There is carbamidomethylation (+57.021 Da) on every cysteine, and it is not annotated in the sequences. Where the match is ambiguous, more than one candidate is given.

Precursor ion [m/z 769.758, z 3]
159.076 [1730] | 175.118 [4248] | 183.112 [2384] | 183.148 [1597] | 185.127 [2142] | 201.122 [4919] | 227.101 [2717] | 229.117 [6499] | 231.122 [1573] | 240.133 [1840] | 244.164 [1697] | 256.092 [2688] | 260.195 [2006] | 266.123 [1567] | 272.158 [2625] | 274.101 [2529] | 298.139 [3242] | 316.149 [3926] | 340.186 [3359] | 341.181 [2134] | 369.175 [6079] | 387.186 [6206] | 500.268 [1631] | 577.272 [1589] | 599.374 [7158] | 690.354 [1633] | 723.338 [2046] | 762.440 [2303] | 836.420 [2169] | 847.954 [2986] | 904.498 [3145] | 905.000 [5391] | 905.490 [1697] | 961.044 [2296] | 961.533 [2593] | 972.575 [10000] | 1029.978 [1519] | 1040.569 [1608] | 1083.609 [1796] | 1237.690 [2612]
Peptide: LDSAILAEEKHQPLYPELIK [0.99]
PTMs: none
Chemical formula: C106H171N25O32
Theoretical neutral mass: 2306.2522 Da
Matched intensity: 75%
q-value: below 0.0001
Source protein: Adenosine kinase (PHATRDRAFT_51242, B7GCE4)
Location: 34-53
Organism: Phaeodactylum tricornutum
Precursor neutral mass: 2306.252 Da
Residues the ladder does not order: L1-D2, A7-K10, H11-Q12, P13-L14, P16-L18, I19-K20
What each peak is:
159.076 [1730] = internal SA | 175.118 [4248] = ? | 183.112 [2384] = ? | 183.148 [1597] = ? | 185.127 [2142] = internal AI | 201.122 [4919] = a2 | 227.101 [2717] = internal PE | 229.117 [6499] = b2 | 231.122 [1573] = ? | 240.133 [1840] = ? | 244.164 [1697] = ? | 256.092 [2688] = internal DSA-18 | 260.195 [2006] = y2 | 266.123 [1567] = internal HQ | 272.158 [2625] = internal SAI | 274.101 [2529] = internal DSA | 298.139 [3242] = b3-18 | 316.149 [3926] = b3 | 340.186 [3359] = internal PEL | 341.181 [2134] = ? | 369.175 [6079] = b4-18 | 387.186 [6206] = b4 | 500.268 [1631] = b5 | 577.272 [1589] = ? | 599.374 [7158] = y5 | 690.354 [1633] = ? | 723.338 [2046] = ? | 762.440 [2303] = y6 | 836.420 [2169] = ? | 847.954 [2986] = y14(2+) | 904.498 [3145] = y15(2+) | 905.000 [5391] = y15(2+)+i | 905.490 [1697] = ? | 961.044 [2296] = y16(2+) | 961.533 [2593] = ? | 972.575 [10000] = y8 | 1029.978 [1519] = ? | 1040.569 [1608] = ? | 1083.609 [1796] = y9-17 | 1237.690 [2612] = y10

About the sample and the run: The sample was obtained from Phaeodactylum tricornutum. The sample: material: cells. The proteins were cleaved with trypsin. MS used: Q Exactive Plus.